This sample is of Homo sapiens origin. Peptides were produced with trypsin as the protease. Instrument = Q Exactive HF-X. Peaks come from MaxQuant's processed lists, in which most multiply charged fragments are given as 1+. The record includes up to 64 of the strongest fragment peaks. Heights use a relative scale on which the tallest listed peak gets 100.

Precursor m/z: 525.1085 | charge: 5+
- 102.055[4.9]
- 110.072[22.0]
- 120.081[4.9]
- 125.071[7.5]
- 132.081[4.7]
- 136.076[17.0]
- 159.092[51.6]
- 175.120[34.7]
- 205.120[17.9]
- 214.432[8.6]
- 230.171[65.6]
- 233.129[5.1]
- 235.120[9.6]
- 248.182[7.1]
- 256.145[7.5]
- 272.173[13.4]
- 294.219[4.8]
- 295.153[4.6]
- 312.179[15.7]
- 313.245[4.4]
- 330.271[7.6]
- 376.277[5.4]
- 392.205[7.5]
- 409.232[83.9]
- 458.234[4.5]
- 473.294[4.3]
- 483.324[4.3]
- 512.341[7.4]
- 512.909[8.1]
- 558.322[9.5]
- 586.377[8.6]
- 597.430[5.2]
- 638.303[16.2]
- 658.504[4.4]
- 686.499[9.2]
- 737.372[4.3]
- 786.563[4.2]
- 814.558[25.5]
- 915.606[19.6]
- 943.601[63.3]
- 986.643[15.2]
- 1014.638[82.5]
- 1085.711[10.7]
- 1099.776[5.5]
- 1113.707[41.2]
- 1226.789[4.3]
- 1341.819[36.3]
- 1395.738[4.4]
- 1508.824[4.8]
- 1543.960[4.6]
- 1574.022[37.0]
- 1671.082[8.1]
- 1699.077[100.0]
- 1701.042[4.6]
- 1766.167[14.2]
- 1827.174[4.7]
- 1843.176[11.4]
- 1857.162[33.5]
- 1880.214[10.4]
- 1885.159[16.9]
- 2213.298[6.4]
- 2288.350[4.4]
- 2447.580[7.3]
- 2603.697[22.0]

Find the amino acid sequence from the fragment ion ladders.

The precursor sits at m/z 525.1085 with charge 5+, so the neutral mass is 2620.506 Da.

y ions, from the C-terminus, starting at water plus a proton (19.018):
y1 175.120: +156.102 = R
y2 312.179: +137.059 = H
y3 409.232: +97.053 = P
y5 638.303: +229.071 = maybe D + N; order not shown
y6 737.372: +99.069 = V
y? 1395.738: +658.366 = a gap, left open
y? 1508.824: +113.086 = L/I
How far from the last y ion to MH+? 1112.69 = a gap, left open

From the N-terminus, the b series, with one proton (1.007) as its origin:
b2 686.499: +685.492 = maybe K(+229.16) + V, after taking off the terminal +229.16; order not shown
b3 814.558: +128.059 = Q
b4 943.601: +129.043 = E
b5 1014.638: +71.037 = A
b6 1113.707: +99.069 = V
b7 1226.789: +113.082 = L/I
b8 1341.819: +115.030 = D
b9 1699.077: +357.258 = K(+229.16)
b10 1885.159: +186.082 = W
b? 2213.298: +328.139 = a gap, left open
How far from the last b ion to MH+ minus water? 390.20 = a gap, left open

Reading, N- to C-terminus: <685.492>QEAVLDK(+229.16)WV<229.071>PHR (unresolved stretches are given as masses). Read L as L or I.

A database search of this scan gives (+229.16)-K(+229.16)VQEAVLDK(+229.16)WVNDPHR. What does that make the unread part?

(+229.16)-K(+229.16)V weighs 685.489, for the gap of 685.492.
ND weighs 229.070, for the gap of 229.071.
Total: 2620.506 Da calculated, 2620.506 Da from the precursor.

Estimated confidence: 99%
Ion assignments:
mz,ion
102.055,imm(E)
110.072,imm(H)
159.092,imm(W)
175.120,y1
205.120,y3^2
230.171,cleaved tag
235.120,int. PH
294.219,b1^2
295.153,y2-NH3
312.179,y2
392.205,y3-NH3
409.232,y3
473.294,int. DK(+229.16)
586.377,int. LDK(+229.16)
638.303,y5
658.504,a2
686.499,b2
737.372,y6
786.563,a3
814.558,b3
915.606,a4
943.601,b4
986.643,a5
1014.638,b5
1085.711,a6
1113.707,b6
1226.789,b7
1341.819,b8
1395.738,y9
1508.824,y10
1671.082,a9
1699.077,b9
1857.162,a10
1885.159,b10
2213.298,b13